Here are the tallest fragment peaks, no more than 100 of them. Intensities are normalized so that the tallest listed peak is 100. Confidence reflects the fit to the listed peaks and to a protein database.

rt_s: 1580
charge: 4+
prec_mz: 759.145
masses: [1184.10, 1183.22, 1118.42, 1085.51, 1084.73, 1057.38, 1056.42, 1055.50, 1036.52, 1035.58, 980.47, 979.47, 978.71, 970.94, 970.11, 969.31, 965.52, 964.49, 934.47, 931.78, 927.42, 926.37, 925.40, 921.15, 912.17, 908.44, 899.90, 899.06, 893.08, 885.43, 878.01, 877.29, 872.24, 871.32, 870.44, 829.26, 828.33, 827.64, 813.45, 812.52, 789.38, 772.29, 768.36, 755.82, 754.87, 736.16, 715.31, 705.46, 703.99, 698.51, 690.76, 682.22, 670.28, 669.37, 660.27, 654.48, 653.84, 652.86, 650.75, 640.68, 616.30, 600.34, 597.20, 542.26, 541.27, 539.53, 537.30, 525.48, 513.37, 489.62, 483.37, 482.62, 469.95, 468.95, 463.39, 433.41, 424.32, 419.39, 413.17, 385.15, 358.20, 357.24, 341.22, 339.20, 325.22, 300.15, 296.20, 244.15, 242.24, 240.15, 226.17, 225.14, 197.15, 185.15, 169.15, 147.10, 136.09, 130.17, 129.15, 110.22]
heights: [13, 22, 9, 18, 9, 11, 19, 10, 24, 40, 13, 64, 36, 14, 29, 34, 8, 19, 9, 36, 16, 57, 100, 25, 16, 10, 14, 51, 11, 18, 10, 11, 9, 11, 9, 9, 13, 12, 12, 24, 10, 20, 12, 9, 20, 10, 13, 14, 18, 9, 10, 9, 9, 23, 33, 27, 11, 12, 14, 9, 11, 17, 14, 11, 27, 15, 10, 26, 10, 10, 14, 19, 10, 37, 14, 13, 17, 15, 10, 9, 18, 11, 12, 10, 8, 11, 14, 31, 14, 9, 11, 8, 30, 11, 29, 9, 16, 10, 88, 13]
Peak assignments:
147.10 y1 +K
244.15 y2 +P
358.20 y3 +N
600.34 y5 +LE
715.31 y6 +D
828.33 y7 +I
925.40 y8 +P
1056.42 y9 +M
870.44 y15++
899.06 y16++ +G
978.71 y17++ +C[Carbamidomethyl]
1035.58 y18++ +I
1183.22 y21++ +PVV
931.78 y25+++
969.31 y26+++ +L
242.24 b2 +KL
357.24 b3 +D
541.27 b5 +AL
669.37 b6 +K
433.41 b8++ +PV
964.49 b9 +V
539.53 b10++ +I
705.46 b13++ +C[Carbamidomethyl]GD
921.15 b17++
660.27 b18+++ +H
129.15 y1-H2O
225.14 b2-NH3
339.20 b3-H2O
754.87 precursor-H2O++++
110.22 immonium H
542.26 b5 isotope
670.28 b6 isotope
926.37 y8 isotope
965.52 b9 isotope
1057.38 y9 isotope
Putative peptide: KLDALKPVVIC[Carbamidomethyl]GDMNVSHMPIDLENPK
ID confidence: very strong, 99%
Competing matches: none
Formula: C132H221N35O40S3; Calculated monoisotopic mass: 3032.5497 Da; Explained intensity: 48%; Cleavages seen: 20 of 26; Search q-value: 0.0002; From protein: Recombination repair protein 1 (Rrp1, P27864); Precursor neutral mass: 3032.551 Da

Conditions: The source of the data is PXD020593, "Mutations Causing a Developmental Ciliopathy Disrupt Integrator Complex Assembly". The study covers Drosophila melanogaster and Homo sapiens. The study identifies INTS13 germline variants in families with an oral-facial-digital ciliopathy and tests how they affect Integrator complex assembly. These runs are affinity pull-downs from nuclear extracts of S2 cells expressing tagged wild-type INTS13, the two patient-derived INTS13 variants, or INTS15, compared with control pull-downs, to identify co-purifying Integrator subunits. Digestion of the proteins employed trypsin. The experiment used Orbitrap Fusion as its mass spectrometer. Fragment tolerance: 0.5 m/z.